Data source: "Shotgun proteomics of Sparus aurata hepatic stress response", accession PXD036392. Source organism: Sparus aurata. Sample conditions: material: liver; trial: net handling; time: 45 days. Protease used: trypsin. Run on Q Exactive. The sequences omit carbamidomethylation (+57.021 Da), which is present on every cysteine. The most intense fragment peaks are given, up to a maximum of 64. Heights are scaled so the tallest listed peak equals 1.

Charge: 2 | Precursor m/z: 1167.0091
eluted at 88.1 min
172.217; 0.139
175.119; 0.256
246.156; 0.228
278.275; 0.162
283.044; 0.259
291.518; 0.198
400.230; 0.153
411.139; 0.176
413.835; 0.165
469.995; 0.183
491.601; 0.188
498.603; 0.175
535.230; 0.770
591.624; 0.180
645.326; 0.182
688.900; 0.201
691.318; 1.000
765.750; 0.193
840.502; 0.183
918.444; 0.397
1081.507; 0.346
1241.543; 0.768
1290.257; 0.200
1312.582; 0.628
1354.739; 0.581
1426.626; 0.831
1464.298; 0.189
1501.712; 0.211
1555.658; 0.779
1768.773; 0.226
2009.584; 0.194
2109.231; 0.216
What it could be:
  VFTGCNVENACYNLGVCAER | 0.99
Modifications: only the fixed ones | Bonds covered: 10 of 19 | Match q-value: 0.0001 | From protein: Cytidine deaminase (CDA, A0A671WMM7) | Precursor neutral mass: 2332.004 Da
Matched peaks: 175.12 y1, 535.23 y4, 691.32 y6, 918.44 y8, 1081.51 y9, 1241.54 y10, 1312.58 y11, 1426.63 y12, 1555.66 y13, 1768.77 y15